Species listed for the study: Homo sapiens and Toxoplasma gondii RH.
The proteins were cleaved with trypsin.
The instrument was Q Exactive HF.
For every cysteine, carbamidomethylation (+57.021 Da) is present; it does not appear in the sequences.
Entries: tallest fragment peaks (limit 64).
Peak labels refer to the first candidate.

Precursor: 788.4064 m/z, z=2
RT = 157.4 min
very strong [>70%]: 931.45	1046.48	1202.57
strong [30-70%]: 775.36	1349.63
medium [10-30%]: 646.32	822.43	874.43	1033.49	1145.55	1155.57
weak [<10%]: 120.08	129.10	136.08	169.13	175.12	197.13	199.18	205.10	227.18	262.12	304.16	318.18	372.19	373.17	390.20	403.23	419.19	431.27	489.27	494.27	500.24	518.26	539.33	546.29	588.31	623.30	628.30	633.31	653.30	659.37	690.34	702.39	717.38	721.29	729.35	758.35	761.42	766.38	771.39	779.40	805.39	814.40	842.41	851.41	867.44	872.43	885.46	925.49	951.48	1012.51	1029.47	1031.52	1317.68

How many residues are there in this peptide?
14 residues long.

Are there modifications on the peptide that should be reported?
No modification to report.

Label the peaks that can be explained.
ion	m/z
y1	175.12
y2	304.16
y3	403.23
y4	518.26
y5	646.32
y6	775.36
y7	874.43
y8	931.45
y9	1046.48
y10	1145.55
y11	1202.57
y12	1349.63
b2	227.18
b4	431.27
b7	702.39
b11-H2O	1155.57
a2	199.18
precursor-H2O 2+	779.40
int. FG	205.10
int. LFG	318.18
int. FGVD	419.19
imm(F)	120.08

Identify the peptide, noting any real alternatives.
LLFGVDGVEQDVER
Estimated probability: 99%

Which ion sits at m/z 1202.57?
What appears at m/z 1202.57 is y11, namely the last 11 residues (GVDGVEQDVER), charge 1+.